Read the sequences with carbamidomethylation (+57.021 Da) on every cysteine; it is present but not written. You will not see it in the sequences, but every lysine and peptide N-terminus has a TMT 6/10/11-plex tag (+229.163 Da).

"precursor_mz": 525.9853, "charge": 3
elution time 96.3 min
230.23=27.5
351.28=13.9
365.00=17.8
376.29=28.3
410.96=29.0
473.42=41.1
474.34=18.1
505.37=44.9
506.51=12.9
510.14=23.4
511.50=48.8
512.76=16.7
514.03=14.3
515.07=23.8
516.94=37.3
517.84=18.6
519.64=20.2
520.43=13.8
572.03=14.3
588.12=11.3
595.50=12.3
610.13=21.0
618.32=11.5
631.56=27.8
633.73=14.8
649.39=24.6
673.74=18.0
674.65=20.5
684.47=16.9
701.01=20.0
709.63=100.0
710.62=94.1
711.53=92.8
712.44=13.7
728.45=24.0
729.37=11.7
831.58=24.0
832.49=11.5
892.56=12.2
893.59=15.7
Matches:
1. FRPAFPTGPK 99%
Theoretical neutral mass: 1574.9339 Da
Precursor mass error: +0.1 ppm
Share of listed intensity explained: 21%
Bond coverage: 4 of 9
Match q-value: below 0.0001
Taxon: Homo sapiens
Residues whose order the peaks leave open: F1-A4, T7-P9
Matched peaks:
376.29	y(1) +K
631.56	y(4) +TGP
728.45	y(5) +P
365.00	y(5)++
351.28	b(4)++
684.47	b(4)-NH3
505.37	a(2)
473.42	y(2) or b(6)++
729.37	y(5) 13C

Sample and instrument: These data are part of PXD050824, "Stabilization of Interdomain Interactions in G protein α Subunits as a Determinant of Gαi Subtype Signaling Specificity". The material is from Homo sapiens. Proteolysis: trypsin. How were the spectra acquired? On Orbitrap Fusion, using CID. Fragments were measured at unit resolution, so match them within 0.5 m/z.